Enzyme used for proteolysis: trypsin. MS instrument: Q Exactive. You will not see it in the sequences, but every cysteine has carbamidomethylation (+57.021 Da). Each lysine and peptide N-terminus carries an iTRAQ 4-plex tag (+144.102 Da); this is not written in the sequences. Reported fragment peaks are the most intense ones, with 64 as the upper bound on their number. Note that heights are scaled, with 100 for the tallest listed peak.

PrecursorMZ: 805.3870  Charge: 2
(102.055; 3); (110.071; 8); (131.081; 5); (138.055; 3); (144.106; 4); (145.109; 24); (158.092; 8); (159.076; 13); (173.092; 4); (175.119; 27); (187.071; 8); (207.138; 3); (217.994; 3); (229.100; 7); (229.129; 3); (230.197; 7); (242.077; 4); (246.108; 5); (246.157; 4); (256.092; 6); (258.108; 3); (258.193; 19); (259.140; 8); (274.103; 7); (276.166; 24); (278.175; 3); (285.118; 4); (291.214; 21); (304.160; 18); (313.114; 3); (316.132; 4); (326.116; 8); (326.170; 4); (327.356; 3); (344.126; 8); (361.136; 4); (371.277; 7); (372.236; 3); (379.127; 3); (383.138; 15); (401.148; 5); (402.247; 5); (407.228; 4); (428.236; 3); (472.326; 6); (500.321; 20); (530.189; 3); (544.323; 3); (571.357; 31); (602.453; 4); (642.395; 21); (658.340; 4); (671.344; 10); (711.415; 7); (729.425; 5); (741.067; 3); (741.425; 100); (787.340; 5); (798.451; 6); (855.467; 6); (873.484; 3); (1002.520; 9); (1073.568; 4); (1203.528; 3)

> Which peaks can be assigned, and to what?
ion	m/z
b1	258.193
b2	371.277
b3	500.321
b4	571.357
b5	642.395
b6	729.425
b8	873.484
b9	1002.520
b10	1073.568
y2-H2O	159.076
y3-H2O	246.108
y4-H2O	361.136
b6-H2O	711.415
b7-H2O	798.451
b8-H2O	855.467
a1	230.197
a3	472.326
SGE-H2O internal	256.092
GEA internal	258.108
SGE internal	274.103
imm(E)	102.055
cleaved tag	145.109

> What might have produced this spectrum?
LLEAASSGEATGDSAS, 0.99